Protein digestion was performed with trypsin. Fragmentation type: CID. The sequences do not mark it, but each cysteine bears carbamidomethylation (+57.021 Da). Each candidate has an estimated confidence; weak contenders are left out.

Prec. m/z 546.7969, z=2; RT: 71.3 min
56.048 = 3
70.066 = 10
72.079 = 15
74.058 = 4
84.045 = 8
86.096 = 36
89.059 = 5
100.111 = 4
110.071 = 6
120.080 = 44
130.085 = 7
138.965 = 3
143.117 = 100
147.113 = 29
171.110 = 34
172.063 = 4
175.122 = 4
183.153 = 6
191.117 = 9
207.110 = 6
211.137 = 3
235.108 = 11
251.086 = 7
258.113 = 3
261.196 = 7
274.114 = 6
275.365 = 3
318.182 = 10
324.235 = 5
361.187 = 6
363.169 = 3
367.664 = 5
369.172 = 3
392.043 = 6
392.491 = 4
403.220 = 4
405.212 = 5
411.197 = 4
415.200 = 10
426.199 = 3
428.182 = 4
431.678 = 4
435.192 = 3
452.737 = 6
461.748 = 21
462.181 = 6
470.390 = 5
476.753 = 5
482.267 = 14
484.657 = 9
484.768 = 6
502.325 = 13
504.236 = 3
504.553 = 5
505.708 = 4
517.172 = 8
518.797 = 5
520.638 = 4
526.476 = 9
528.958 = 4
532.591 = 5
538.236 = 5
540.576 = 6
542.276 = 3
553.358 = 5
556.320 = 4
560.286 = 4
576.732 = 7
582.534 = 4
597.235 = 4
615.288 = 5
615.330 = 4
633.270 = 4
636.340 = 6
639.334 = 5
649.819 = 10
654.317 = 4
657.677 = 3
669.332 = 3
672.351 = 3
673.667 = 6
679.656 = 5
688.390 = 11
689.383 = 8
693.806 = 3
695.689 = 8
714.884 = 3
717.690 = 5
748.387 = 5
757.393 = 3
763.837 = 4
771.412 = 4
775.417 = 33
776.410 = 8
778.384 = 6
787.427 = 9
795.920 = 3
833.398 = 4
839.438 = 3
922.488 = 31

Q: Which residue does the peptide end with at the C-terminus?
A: The residue is lysine (K).

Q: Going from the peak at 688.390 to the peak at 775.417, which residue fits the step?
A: The step is 87.027; serine (S) has residue mass 87.032 and matches it.

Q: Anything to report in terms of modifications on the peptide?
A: The answer is no.

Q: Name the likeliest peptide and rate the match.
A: GIFSGEELLK
ID confidence: fairly confident, 90%

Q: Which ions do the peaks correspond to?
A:
- imm(E-H2O), 84.045
- imm(L/I), 86.096
- imm(F), 120.080
- y1-NH3, 130.085
- a2, 143.117
- y1, 147.113
- b2, 171.110
- FS internal, 235.108
- b3, 318.182
- b4, 405.212
- y8-H2O²⁺, 452.737
- y8²⁺, 461.748
- y4, 502.325
- y6, 688.390
- y7, 775.417
- b8, 833.398
- y8, 922.488

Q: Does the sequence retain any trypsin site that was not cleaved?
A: It has none.

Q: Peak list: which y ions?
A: y1, y4, y6, y7 and y8.

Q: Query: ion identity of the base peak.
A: The peak at m/z 143.117 is the ion a2, which here means the first 2 residues (GI), charge 1+, minus CO.

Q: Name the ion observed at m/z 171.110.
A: Ion: b2. m/z: 171.110. Corresponds to the first 2 residues (GI), charge 1+.